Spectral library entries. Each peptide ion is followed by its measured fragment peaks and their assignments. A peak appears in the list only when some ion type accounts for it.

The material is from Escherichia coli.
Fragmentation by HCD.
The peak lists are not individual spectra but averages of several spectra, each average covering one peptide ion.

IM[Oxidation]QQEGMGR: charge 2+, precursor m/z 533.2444
101.071	13	imm. Q
102.055	12	imm. E
104.053	21	imm. M
112.086	8	imm. R-NH3
158.093	19	y1-NH3+
175.119	61	y1+
197.129	32	b2-CH4SO+
215.113	9	y2-NH3+
232.141	26	y2+
261.128	24	b2+
325.186	7	b3-CH4SO+
363.182	10	y3+
394.178	9	y7-H2O++
420.202	67	y4+
501.245	14	p-CH4SO++
531.235	10	y5-H2O+
549.245	48	y5+
659.293	10	y6-H2O+
660.279	19	y6-NH3+
677.303	59	y6+
787.352	24	y7-H2O+
788.337	47	y7-NH3+
805.362	100	y7+
888.401	36	y8-CH4SO+
Match probability: 0.99

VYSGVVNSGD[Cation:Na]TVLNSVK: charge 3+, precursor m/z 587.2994
129.103	16	y1-H2O+
130.087	11	y1-NH3+
136.077	100	imm. Y
147.114	18	y1+
157.098	3	internal GV
173.130	8	internal TV-CO
201.125	3	internal TV
226.120	4	internal SGV-H2O
228.136	3	internal LN
235.145	70	a2+
244.131	15	internal SGV
246.183	6	y2+
251.104	3	internal YS
263.141	16	b2+
333.215	6	y3+
343.200	5	internal SGVV
447.259	5	y4+
560.345	8	y5+
578.286	4	y11++
627.822	9	y12++
659.416	4	y6+
677.357	3	y13++
705.867	12	y14++
740.379	7	y15-H2O++
740.874	9	y15-NH3++
749.383	73	y15++
760.463	4	y7+
821.911	7	y16-H2O++
830.916	23	y16++
954.492	4	y9+
1023.516	3	y10-H2O+
1041.524	6	y10+
1137.560	3	y11-H2O+
1138.549	4	y11-NH3+
1155.568	13	y11+
1254.636	7	y12+
Match probability: 0.99